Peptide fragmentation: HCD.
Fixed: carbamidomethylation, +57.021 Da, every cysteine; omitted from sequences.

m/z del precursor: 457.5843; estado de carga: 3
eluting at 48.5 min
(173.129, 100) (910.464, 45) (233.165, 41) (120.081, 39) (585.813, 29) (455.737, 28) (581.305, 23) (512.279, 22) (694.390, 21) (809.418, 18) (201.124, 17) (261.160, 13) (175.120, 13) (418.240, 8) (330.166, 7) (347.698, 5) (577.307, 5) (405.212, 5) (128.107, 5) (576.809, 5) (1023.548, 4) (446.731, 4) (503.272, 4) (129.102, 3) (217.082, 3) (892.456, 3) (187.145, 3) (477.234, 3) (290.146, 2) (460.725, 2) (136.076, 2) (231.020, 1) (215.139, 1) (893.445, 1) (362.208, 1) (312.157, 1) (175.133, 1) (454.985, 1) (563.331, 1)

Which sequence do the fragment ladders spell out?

At charge 3+, a precursor m/z of 457.5843 gives a neutral mass of 1369.731 Da.

y fragments, read from the C-terminus, starting with one water and one proton (19.018):
y1 175.120: +156.102 = R
y2 290.146: +115.026 = D
y3 418.240: +128.094 = K
y4 581.305: +163.065 = Y
y5 694.390: +113.085 = L/I
y6 809.418: +115.028 = D
y7 910.464: +101.046 = T
y8 1023.548: +113.084 = L/I
Beyond the last y ion, up to the whole peptide (MH+): 347.19 = a gap (residues unknown)

Putting the steps together: {347.19}LTDLYKDR. This is not a full sequence. Any L could be I.

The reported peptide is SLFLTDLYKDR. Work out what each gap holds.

347.19 = SLF (calculated 347.185)
Whole peptide: calculated 1369.724 Da, measured 1369.731.

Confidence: 99%
Assigned peaks:
120.081  imm(F)
136.076  imm(Y)
173.129  a2
175.120  y1
187.145  internal LT-CO
201.124  b2
215.139  internal LT
217.082  internal TD
233.165  internal LF-CO
261.160  internal LF
290.146  y2
312.157  internal LTD-H2O
330.166  internal LTD
347.698  y5(2+)
362.208  internal FLT
405.212  y6(2+)
418.240  y3
446.731  y7-H2O(2+)
455.737  y7(2+)
477.234  internal FLTD
503.272  y8-H2O(2+)
512.279  y8(2+)
576.809  y9-H2O(2+)
577.307  y9-H2O(2+) isotope
581.305  y4
585.813  y9(2+)
694.390  y5
809.418  y6
892.456  y7-H2O
893.445  y7-NH3
910.464  y7
1023.548  y8